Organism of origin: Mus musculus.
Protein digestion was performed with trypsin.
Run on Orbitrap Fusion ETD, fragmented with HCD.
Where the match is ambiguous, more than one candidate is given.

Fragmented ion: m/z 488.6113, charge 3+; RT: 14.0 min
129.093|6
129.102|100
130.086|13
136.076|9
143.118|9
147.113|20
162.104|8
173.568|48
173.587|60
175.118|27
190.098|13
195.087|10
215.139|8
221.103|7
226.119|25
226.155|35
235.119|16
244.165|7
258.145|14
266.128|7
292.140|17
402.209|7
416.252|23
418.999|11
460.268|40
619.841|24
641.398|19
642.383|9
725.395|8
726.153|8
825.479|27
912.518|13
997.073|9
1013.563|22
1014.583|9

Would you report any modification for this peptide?
Modifications to report: none.

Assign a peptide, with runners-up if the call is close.
PKPQTSPSPKPATK
Conf.: high
Alternative assignments: nothing close

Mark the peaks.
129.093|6 ?
129.102|100 y1-H2O
130.086|13 y1-NH3
136.076|9 ?
143.118|9 ?
147.113|20 y1
162.104|8 ?
173.568|48 ?
173.587|60 ?
175.118|27 ?
190.098|13 ?
195.087|10 ?
215.139|8 ?
221.103|7 ?
226.119|25 ?
226.155|35 b2
235.119|16 ?
244.165|7 ?
258.145|14 ?
266.128|7 ?
292.140|17 ?
402.209|7 ?
416.252|23 y4
418.999|11 ?
460.268|40 ?
619.841|24 y12++
641.398|19 y6
642.383|9 ?
725.395|8 ?
726.153|8 ?
825.479|27 y8
912.518|13 y9
997.073|9 ?
1013.563|22 y10
1014.583|9 ?

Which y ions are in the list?
y1, y4, y6, y8, y9, y10 and y12.

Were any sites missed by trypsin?
None.